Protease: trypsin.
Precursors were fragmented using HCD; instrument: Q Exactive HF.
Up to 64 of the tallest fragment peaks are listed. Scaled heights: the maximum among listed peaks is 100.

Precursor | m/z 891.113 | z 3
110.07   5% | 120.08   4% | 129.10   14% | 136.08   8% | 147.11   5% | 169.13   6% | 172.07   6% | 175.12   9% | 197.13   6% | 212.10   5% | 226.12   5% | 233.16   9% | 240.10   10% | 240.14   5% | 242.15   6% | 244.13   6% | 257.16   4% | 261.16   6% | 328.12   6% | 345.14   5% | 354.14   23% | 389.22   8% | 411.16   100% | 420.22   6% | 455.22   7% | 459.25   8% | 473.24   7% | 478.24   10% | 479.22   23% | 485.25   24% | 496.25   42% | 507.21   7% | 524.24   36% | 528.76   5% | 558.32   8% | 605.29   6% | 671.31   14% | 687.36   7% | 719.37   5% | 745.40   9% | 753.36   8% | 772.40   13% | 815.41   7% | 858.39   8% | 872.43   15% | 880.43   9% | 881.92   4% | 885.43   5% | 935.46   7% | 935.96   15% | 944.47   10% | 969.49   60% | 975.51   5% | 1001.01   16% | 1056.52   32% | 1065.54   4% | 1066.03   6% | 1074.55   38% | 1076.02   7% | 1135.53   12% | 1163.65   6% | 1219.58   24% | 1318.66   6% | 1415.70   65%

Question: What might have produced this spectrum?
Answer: {"[Gln->pyro-Glu]-QQNGIFIQTDKPVYSPGQEVHFR": "firm, 99%"}

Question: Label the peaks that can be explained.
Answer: 411.16 = b4+ | 1415.70 = y12+ | 969.49 = y8+ | 496.25 = a5+ | 1074.55 = y18++ | 524.24 = b5+ | 1056.52 = y9+ | 1219.58 = y10+ | 485.25 = y8++ | 354.14 = b3+ | 1001.01 = y17++ | 935.96 = y16-NH3++ | 872.43 = y7+ | 671.31 = b6+ | 772.40 = y13++ | 240.10 = b2+ | 944.47 = y16++ | 880.43 = y15++ | 175.12 = y1+ | 233.16 = IF-CO internal | 459.25 = y3+ | 136.08 = Imm-Y | 389.22 = FIQ internal | 558.32 = y4+ | 473.24 = QTDK internal | 815.41 = y6+ | 507.21 = b5-NH3+ | 935.46 = y16-H2O++ | 687.36 = y5+ | 1066.03 = y18-NH3++ | 197.13 = PV internal | 242.15 = IQ internal | 172.07 = NG internal | 244.13 = DK internal | 261.16 = IF internal | 1318.66 = y11+ | 169.13 = PV-CO internal | 110.07 = Imm-H | 528.76 = y9++ | 212.10 = a2+ | 885.43 = parent-NH3+++ | 1065.54 = y18-H2O++ | 120.08 = Imm-F